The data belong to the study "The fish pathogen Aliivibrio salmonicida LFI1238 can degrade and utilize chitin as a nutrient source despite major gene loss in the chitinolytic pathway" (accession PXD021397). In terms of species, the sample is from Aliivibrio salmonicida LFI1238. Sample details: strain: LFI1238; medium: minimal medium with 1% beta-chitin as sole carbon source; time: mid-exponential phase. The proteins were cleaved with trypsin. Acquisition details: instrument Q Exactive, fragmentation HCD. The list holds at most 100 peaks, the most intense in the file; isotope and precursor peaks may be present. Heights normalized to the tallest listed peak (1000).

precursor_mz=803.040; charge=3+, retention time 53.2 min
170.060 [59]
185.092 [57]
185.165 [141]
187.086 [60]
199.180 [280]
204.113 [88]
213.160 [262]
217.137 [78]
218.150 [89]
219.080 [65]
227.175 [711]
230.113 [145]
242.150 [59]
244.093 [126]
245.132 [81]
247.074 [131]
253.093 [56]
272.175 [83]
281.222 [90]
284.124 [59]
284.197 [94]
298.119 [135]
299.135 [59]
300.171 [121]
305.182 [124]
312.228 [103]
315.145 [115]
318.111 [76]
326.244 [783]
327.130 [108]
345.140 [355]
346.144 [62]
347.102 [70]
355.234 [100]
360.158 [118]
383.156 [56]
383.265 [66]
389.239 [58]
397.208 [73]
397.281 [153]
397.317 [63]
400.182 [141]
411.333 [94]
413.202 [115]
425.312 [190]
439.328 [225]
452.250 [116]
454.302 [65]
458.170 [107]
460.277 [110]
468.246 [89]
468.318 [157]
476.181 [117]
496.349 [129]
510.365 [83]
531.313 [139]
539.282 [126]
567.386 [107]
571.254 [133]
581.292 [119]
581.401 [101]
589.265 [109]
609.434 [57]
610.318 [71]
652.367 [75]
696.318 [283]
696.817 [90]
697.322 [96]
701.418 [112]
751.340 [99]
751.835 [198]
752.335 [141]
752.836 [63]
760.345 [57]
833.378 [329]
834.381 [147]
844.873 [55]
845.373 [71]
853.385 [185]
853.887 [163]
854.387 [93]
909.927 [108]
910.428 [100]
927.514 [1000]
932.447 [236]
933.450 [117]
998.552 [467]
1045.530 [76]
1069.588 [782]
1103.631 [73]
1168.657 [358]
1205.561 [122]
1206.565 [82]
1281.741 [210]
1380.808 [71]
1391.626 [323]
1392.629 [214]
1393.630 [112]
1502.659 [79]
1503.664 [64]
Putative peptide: TGADMLLWQGEC[Carbamidomethyl]IVHDEFSAK
P(correct): 0.99
Modified residues: carbamidomethylation on C12
Elemental formula: C105H159N27O34S2
Theoretical neutral mass: 2406.0984 Da
Cleavages seen: 16 of 20
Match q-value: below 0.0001
Protein's organism: Aliivibrio salmonicida
Measured neutral mass: 2406.098 Da
Stretches of unproven order: T1-A3, G10-E11, A20-K21
Explained peaks: 218.150 = y2 | 230.113 = b3 | 244.093 = GAD internal | 305.182 = y3 | 318.111 = ADM internal | 327.130 = b4-H2O | 345.140 = b4 | 346.144 = b4+i | 347.102 = GEC[Carbamidomethyl] internal | 360.158 = DML internal | 452.250 = y4 | 458.170 = b5-H2O | 476.181 = b5 | 571.254 = b6-H2O | 581.292 = y5 | 589.265 = b6 | 696.318 = y6 | 697.322 = y6+i | 751.340 = y13-H2O(2+) | 751.835 = y13-NH3(2+) | 752.335 = y13-NH3(2+)+i | 752.836 = y13-NH3(2+)+2i | 760.345 = y13(2+) | 833.378 = y7 | 834.381 = y7+i | 844.873 = y14-NH3(2+) | 845.373 = y14-NH3(2+)+i | 853.385 = y14(2+) | 853.887 = y14(2+)+i | 854.387 = y14(2+)+2i | 909.927 = y15(2+) | 910.428 = y15(2+)+i | 932.447 = y8 | 933.450 = y8+i | 1045.530 = y9 | 1205.561 = y10 | 1206.565 = y10+i | 1391.626 = y12 | 1392.629 = y12+i | 1393.630 = y12+2i | 1502.659 = y13-NH3 | 1503.664 = y13-NH3+i
Likely also present: ILVLVAAPEGIAALEK (2+), giving 227.175 = b2 | 326.244 = b3 | 389.239 = y3 | 439.328 = b4 | 460.277 = y4 | 531.313 = y5 | 609.434 = b6 | 701.418 = y7 | 927.514 = y9 | 998.552 = y10 | 1069.588 = y11 | 1168.657 = y12 | 1281.741 = y13 | 1380.808 = y14